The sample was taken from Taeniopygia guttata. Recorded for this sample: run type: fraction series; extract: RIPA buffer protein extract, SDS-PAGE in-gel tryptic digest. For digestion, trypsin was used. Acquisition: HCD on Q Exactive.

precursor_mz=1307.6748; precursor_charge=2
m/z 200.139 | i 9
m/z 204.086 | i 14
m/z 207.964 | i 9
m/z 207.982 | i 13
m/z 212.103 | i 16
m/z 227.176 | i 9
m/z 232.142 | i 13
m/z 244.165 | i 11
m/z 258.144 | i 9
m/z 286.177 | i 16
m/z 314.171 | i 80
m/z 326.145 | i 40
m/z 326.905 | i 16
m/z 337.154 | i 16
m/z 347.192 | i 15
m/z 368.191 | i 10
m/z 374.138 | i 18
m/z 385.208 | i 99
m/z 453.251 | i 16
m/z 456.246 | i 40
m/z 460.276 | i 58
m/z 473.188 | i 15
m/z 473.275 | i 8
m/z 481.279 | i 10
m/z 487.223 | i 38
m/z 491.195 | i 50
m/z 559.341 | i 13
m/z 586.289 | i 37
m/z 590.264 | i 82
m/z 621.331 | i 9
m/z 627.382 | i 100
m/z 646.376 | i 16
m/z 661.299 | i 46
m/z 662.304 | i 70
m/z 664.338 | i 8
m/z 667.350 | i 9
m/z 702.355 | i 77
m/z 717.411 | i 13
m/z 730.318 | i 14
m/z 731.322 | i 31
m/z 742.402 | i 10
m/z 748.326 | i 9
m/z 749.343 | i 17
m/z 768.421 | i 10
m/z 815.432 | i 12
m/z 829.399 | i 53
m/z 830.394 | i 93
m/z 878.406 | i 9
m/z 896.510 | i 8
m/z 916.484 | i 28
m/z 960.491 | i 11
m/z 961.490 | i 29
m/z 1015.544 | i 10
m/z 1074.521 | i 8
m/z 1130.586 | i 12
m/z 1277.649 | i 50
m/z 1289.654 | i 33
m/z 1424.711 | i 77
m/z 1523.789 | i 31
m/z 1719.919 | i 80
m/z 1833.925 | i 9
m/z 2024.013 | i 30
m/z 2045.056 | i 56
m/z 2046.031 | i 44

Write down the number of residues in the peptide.
The peptide is 25 residues long.

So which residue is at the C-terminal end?
Arginine, i.e. R.

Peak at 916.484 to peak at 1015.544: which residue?
The gap equals 99.060 and corresponds to valine (V), which has a residue mass of 99.068.

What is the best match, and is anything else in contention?
(ac)-SALAANPNNPVVFFDVTIGGQEVGR - 90%

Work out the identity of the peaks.
232.142 = y2, 286.177 = a3, 314.171 = b3, 326.145 = internal-NPN, 385.208 = b4, 456.246 = b5, 667.350 = b7, 702.355 = y7, 815.432 = y8, 878.406 = b9-NH3, 916.484 = y9, 1015.544 = y10, 1074.521 = b11-NH3, 1130.586 = y11, 1277.649 = y12, 1424.711 = y13, 1523.789 = y14, 1719.919 = y16, 1833.925 = y17, 2045.056 = y19

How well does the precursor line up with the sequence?
The calculated m/z comes out at 1307.6666, for an error of +6.2 ppm.

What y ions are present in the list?
y2, y7, y8, y9, y10, y11, y12, y13, y14, y16, y17 and y19.